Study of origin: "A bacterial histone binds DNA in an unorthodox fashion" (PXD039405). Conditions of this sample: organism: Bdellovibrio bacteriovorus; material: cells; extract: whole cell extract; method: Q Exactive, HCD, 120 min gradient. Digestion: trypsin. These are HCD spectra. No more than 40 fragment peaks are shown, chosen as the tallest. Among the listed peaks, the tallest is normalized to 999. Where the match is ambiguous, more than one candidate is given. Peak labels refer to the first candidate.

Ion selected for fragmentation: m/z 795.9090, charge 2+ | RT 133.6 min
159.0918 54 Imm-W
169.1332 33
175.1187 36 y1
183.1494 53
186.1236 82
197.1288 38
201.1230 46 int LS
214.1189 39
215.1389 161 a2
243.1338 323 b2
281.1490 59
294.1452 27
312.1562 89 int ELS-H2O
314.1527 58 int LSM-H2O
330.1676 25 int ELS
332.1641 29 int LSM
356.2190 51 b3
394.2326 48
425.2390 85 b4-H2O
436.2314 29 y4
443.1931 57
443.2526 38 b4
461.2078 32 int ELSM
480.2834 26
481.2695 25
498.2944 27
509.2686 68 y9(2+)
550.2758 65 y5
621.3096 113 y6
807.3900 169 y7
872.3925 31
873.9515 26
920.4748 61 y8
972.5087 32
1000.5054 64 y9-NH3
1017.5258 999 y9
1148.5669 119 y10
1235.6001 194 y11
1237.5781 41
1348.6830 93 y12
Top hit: LELSMPLWANGFGR 99%
Modified residues: none
Monoisotopic mass: 1589.8024 Da
Mass error: +0.6 ppm
Matched intensity: 82%
Source protein: Outer membrane protein (B9G79_04065, A0A1Z3ND76)
Position in protein: 122-135
Species: Bdellovibrio bacteriovorus
Measured neutral mass: 1589.803 Da